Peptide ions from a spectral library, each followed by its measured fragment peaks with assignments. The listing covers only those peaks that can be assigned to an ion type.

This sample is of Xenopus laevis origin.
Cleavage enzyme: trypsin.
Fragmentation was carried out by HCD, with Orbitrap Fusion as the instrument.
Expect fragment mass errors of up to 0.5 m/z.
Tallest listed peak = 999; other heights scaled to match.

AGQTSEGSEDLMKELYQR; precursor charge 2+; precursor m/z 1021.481
129.1, 592 <b2>
136.1, 902 <Y immonium>
175.2, 277 <y1>
445.4, 673 <b5>
718.1, 681 <b8>
957.5, 999 <y16^2>
1075.4, 515 <b11>
1080.8, 594 <y8>
1468.7, 686 <y12>
Probability: 98%

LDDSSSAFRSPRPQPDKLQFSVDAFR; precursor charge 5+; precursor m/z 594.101
157.2, 148 <y1-H2O>
175.1, 276 <y1>
201.0, 425 <a2>
229.1, 308 <b2>
305.1, 65 <y2-NH3>
344.2, 68 <b3>
376.1, 57 <y3-NH3>
393.1, 806 <y3>
394.2, 124 <y3 iso1>
508.3, 574 <y4>
509.3, 199 <y4 iso1>
607.3, 496 <y5>
694.2, 999 <y6>
695.2, 471 <y6 iso1>
841.4, 985 <y7>
842.4, 641 <y7 iso1>
942.7, 241 <b17^2 or y16-NH3^2>
969.4, 361 <y8>
970.4, 172 <y8 iso1>
1082.6, 84 <y9>
1083.6, 56 <y9 iso1>
1422.7, 31 <y12>
Probability: 99%

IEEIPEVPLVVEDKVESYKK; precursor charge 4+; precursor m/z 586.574
129.1, 430 <y1-H2O>
136.0, 173 <Y immonium>
147.1, 183 <y1>
215.2, 222 <a2>
243.1, 320 <b2>
372.1, 523 <b3>
409.2, 94 <y10^3>
485.2, 259 <b4>
486.2, 99 <b4 iso1>
512.2, 625 <y13^3>
525.4, 141 <y4>
563.5, 154 <y9^2>
612.9, 281 <y10^2>
653.3, 171 <y11-H2O^2>
654.3, 175 <y5>
662.4, 525 <y11^2>
711.3, 209 <b6>
719.4, 157 <y12^2>
753.4, 132 <y6>
767.5, 999 <y13^2>
810.4, 162 <b7>
881.4, 155 <y7>
882.6, 102 <y7 iso1>
996.5, 154 <y8>
997.5, 61 <y8 iso1>
1107.5, 41 <y9-H2O>
1125.6, 169 <y9>
1224.6, 146 <y10>
1323.6, 74 <y11>
1324.5, 40 <y11 iso1>
Probability: 99%

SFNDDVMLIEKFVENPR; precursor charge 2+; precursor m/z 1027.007
175.1, 97 <y1>
207.1, 318 <a2>
235.1, 225 <b2>
255.1, 116 <y2-NH3>
272.2, 340 <y2>
369.1, 131 <y3-NH3>
386.2, 393 <y3>
464.2, 178 <b4>
515.3, 282 <y4>
561.2, 262 <b5-H2O>
579.2, 338 <b5>
614.3, 290 <y5>
660.2, 213 <b6-H2O>
678.2, 279 <b6>
679.4, 161 <b6 iso1>
688.4, 277 <y11^2>
738.2, 338 <y12^2>
761.4, 570 <y6>
762.3, 202 <y6 iso1>
791.3, 194 <b7-H2O>
795.5, 141 <y13^2>
809.2, 157 <b7>
853.1, 127 <y14^2>
889.5, 552 <y7>
890.4, 329 <y7 iso1>
910.1, 353 <y15^2>
922.4, 164 <b8>
923.4, 108 <b8 iso1>
974.6, 162 <y16-H2O^2>
983.7, 105 <y16^2>
1017.9, 175 <parent-H2O^2>
1131.6, 999 <y9>
1132.6, 676 <y9 iso1>
1244.7, 760 <y10>
1245.7, 677 <y10 iso1>
1375.8, 879 <y11>
1376.8, 808 <y11 iso1>
1474.7, 249 <y12>
1475.8, 140 <y12 iso1>
Probability: 99%

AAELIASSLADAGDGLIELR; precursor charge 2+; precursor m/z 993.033
142.9, 253 <b2>
175.1, 230 <y1>
272.1, 954 <b3>
288.2, 230 <y2>
357.2, 143 <a4>
385.2, 999 <b4>
386.4, 265 <b4 iso1>
417.2, 242 <y3>
470.3, 213 <a5>
498.3, 464 <b5>
541.2, 165 <a6>
569.3, 168 <b6>
700.4, 665 <y6>
701.4, 394 <y6 iso1>
872.5, 364 <y8>
873.4, 245 <y8 iso1>
943.5, 609 <y9>
944.5, 382 <y9 iso1>
1058.5, 616 <y10>
1059.5, 332 <y10 iso1>
1129.6, 932 <y11>
1130.6, 639 <y11 iso1>
1242.7, 257 <y12>
1329.7, 458 <y13>
1330.7, 285 <y13 iso1>
1416.6, 481 <y14>
1487.7, 624 <y15>
1488.8, 673 <y15 iso1>
Probability: 99%

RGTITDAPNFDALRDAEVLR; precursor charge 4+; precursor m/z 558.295
129.0, 47 <a1>
175.2, 101 <y1>
288.2, 56 <y2>
315.2, 145 <b3>
387.3, 73 <y3>
428.2, 213 <b4>
429.3, 50 <b4 iso1>
486.4, 122 <y8^2>
522.0, 500 <y9^2>
579.4, 332 <y10^2>
587.3, 110 <y5>
644.3, 983 <b6>
645.2, 417 <b6 iso1>
653.0, 435 <y11^2>
697.2, 102 <b7-H2O>
710.0, 765 <y12^2>
715.4, 464 <b7>
716.3, 202 <b7 iso1>
758.6, 999 <y13^2>
851.6, 83 <y15^2>
954.5, 24 <y8-NH3>
Probability: 99%